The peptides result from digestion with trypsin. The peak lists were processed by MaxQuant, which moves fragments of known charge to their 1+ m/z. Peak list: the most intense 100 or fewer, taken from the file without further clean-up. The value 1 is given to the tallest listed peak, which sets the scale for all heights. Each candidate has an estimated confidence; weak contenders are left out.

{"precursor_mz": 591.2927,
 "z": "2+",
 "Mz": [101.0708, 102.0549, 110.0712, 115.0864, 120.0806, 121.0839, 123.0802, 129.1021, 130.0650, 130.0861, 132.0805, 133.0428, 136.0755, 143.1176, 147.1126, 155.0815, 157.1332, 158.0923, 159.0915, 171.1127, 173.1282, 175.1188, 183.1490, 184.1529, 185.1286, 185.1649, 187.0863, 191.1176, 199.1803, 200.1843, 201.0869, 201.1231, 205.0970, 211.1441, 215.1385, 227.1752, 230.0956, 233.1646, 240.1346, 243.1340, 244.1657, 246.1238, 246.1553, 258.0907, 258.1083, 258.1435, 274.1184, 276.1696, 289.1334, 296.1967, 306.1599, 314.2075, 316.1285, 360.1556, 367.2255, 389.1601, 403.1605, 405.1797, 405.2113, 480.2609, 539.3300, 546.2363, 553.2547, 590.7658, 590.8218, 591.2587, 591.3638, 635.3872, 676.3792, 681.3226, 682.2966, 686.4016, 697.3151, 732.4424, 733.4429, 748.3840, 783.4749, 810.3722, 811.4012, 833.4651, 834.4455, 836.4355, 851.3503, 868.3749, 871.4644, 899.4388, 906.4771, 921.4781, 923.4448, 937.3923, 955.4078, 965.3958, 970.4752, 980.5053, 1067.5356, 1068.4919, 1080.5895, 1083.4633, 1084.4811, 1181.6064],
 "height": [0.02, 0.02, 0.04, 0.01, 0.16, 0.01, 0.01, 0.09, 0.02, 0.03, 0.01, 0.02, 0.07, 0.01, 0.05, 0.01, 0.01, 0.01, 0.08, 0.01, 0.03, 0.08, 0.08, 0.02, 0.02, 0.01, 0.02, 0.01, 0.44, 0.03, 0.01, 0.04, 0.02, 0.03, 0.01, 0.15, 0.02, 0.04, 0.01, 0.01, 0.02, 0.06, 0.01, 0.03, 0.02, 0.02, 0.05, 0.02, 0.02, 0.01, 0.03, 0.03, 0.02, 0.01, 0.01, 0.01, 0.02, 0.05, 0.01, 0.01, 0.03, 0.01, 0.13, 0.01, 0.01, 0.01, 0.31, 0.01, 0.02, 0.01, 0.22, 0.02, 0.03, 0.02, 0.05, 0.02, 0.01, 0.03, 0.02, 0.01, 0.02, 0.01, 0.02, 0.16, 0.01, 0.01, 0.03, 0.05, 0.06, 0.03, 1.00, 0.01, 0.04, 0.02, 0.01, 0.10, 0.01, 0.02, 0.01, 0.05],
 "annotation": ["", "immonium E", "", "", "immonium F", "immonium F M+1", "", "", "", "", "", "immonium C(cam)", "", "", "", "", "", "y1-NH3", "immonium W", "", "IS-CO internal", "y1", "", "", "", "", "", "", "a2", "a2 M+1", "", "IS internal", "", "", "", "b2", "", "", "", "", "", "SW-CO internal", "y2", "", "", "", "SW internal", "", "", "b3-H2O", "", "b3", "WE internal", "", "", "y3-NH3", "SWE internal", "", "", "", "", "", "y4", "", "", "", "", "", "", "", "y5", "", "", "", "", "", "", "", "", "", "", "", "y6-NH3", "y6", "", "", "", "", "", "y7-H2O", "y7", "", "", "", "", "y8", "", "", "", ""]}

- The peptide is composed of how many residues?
  9 amino acid residues.

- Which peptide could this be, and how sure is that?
  1. IISWEFC[+57.0215]AR 0.95

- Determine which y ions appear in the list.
  y1, y2, y4, y5, y6, y7 and y8.

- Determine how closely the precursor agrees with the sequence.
  By calculation the m/z is 591.2922, which means an error of +0.8 ppm.